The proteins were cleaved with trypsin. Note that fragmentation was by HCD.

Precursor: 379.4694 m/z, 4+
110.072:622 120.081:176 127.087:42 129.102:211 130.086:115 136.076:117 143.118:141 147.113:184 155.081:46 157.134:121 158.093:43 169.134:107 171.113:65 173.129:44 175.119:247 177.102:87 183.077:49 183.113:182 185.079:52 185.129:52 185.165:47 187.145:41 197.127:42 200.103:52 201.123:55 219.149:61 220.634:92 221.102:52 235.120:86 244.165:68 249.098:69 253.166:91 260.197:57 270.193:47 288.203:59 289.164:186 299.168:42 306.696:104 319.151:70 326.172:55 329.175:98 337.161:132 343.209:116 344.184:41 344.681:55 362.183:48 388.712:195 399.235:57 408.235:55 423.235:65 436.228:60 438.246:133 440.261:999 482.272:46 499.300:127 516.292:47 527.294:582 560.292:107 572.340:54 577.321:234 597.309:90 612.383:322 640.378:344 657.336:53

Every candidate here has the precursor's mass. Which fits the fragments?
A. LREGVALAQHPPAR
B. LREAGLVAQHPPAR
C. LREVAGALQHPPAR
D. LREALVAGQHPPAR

B
How many b and y ions match? 9 for A, 12 for B, 8 for C and 8 for D.

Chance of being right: 99%
Identified fragments:
- 110.072: immonium H
- 127.087: b2-NH3 2+
- 143.118: int GL-CO
- 158.093: y1-NH3
- 171.113: int GL
- 175.119: y1
- 200.103: int AQ
- 220.634: y4 2+
- 235.120: int HP
- 253.166: b2-NH3
- 270.193: b2
- 289.164: y5 2+
- 337.161: int AQH
- 343.209: y3
- 344.681: y6-NH3 2+
- 388.712: y7 2+
- 399.235: b3
- 423.235: y4-NH3
- 436.228: int VAQH
- 438.246: y8 2+
- 440.261: y4
- 499.300: a5
- 527.294: b5
- 560.292: y5-NH3
- 577.321: y5
- 612.383: a6
- 640.378: b6